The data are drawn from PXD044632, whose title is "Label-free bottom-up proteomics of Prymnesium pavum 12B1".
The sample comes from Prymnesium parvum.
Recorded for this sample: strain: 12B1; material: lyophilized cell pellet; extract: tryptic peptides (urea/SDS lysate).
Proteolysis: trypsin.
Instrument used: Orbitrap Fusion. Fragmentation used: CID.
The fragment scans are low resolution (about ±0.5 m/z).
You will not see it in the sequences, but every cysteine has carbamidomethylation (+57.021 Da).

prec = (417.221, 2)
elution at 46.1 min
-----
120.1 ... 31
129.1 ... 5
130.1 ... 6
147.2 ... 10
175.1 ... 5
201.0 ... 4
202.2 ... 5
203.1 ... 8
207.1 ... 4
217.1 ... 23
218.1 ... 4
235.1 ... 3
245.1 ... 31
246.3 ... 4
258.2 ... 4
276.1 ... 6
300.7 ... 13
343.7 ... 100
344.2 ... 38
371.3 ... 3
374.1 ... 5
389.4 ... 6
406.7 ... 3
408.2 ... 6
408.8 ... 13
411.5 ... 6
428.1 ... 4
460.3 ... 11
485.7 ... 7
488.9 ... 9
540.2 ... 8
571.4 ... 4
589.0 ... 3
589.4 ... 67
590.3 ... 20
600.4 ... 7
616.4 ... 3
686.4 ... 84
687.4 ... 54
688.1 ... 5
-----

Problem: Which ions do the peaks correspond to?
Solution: 147.2 (y1) | 276.1 (y2) | 389.4 (y3) | 460.3 (y4) | 589.4 (y5) | 686.4 (y6) | 343.7 (y6++) | 245.1 (b2) | 374.1 (b3) | 129.1 (y1-H2O) | 130.1 (y1-NH3) | 258.2 (y2-H2O) | 371.3 (y3-H2O) | 571.4 (y5-H2O) | 540.2 (b5-H2O) | 217.1 (a2) | 590.3 (y5 M+1)

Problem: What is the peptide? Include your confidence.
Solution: FPEALEK
Probability correct: 0.99

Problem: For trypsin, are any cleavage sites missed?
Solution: None were missed.